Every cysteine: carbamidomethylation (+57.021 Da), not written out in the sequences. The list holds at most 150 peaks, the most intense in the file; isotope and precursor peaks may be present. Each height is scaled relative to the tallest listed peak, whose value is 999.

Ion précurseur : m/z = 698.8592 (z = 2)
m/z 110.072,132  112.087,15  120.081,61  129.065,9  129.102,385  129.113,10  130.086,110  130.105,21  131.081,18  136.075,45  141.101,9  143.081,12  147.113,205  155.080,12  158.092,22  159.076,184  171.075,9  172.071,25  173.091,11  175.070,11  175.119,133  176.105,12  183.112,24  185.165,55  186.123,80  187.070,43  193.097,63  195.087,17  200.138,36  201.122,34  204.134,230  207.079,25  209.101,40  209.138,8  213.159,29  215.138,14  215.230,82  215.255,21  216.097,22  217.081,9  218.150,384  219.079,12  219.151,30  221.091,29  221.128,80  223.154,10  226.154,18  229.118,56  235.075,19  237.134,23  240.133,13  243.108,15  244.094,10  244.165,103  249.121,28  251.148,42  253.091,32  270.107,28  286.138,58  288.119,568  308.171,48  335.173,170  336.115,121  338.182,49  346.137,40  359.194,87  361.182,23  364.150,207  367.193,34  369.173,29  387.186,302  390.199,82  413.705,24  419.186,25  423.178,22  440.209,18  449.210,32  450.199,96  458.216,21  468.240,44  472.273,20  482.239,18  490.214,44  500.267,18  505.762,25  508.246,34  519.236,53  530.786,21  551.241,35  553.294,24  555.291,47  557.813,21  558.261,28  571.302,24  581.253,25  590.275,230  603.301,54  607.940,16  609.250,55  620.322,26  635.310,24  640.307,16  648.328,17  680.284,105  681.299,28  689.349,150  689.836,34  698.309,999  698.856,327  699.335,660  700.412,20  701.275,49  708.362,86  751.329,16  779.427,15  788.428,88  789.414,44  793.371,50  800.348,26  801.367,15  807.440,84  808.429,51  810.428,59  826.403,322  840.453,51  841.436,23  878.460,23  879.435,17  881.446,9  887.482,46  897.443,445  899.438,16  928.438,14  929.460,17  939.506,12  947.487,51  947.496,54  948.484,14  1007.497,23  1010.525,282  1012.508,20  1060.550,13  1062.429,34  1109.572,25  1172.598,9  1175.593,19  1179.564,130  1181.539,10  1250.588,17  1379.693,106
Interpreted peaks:
y1 +K 147.113
y2 +A 218.150
y4 +GD 390.199
y5 +E 519.236
y6 +A 590.275
y7 +V 689.349
y8 +H 826.403
y8²⁺ 413.705
y9 +A 897.443
y10 +I 1010.525
y10²⁺ 505.762
y11 +V 1109.572
y11²⁺ 555.291
y13²⁺ +GE 648.328
b2 +TG 159.076
b3 +E 288.119
b4 +V 387.186
b5 +I 500.267
b6 +A 571.302
b7 +H 708.362
b8 +V 807.440
b9 +A 878.460
b10 +E 1007.497
b12 +GD 1179.564
b13 +A 1250.588
y1-H2O 129.102
y1-NH3 130.086
y2-H2O 200.138
y2-NH3 201.122
y9-H2O 879.435
b3-H2O 270.107
b4-H2O 369.173
b6-H2O 553.294
b8-H2O 789.414
a2 131.081
a4 359.194
a5 472.273
prec²⁺ 698.856
int VI-CO 185.165
int GE 187.070
int AH 209.101
int HV-CO 209.138
int VI 213.159
int EV 229.118
int HV 237.134
int GDA 244.094
int GEV 286.138
int AHV 308.171
imm(H) 110.072
y1-H2O iso1 130.105
y2 iso1 219.151
Candidates:
1. TGEVIAHVAEGDAK, probability 99%
Modified residues: none; Theoretical neutral mass: 1395.6994 Da; Explained intensity: 50%; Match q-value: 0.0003; Observed mass: 1395.704 Da

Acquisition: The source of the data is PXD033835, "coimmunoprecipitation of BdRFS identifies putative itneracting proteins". Sample species: Brachypodium distachyon. Recorded for this sample: material: leaf; health: healthy; extract: co-immunoprecipitation eluate, in-gel trypsin digest. The enzyme used for digestion was trypsin. Data were collected on Q Exactive HF. The peak lists were processed by MaxQuant, which moves fragments of known charge to their 1+ m/z.